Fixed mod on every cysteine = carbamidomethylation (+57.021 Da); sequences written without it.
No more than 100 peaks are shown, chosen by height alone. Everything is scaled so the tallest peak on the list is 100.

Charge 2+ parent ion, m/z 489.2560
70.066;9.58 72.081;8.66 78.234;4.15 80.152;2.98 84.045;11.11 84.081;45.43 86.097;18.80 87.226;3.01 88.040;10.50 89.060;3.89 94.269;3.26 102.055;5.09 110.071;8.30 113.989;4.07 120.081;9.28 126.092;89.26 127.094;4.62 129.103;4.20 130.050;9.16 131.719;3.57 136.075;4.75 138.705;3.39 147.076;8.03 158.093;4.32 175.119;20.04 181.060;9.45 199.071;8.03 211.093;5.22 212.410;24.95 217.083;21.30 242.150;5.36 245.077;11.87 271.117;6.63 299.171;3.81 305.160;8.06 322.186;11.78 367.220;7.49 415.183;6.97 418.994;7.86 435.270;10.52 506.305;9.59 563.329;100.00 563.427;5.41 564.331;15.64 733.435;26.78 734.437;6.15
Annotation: {"175.119": "y1", "322.186": "y2", "435.270": "y3", "506.305": "y4", "563.329": "y5", "733.435": "y6", "367.220": "y6 2+", "245.077": "b2", "415.183": "b3", "158.093": "y1-NH3", "305.160": "y2-NH3", "88.040": "a1", "217.083": "a2", "242.150": "int(GAL)", "299.171": "int(K[+42.0106]GA)", "84.045": "immonium E-H2O", "86.097": "immonium L/I", "102.055": "immonium E", "120.081": "immonium F", "126.092": "immonium K(ac)-NH3", "127.094": "immonium K(ac)-NH3 M+1", "564.331": "y5 M+1", "734.437": "y6 M+1"}
Candidates:
- DEK[+42.0106]GALFR (confidence 99%)
Modified residues: acetylation on K3
Formula: C43H68N12O14
Calculated mass: 976.4978 Da
Backbone bonds with an ion: 6 of 7
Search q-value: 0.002
Order not shown by the fragments: D1-E2

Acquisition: The sample originates from Mus musculus. Recorded for this sample: strain: 3T3-L1; material: differentiating adipocyte cells; extract: acetyl-lysine peptide immunoaffinity enrichment. Proteins were proteolysed with trypsin. What were the spectra measured on? Q Exactive HF.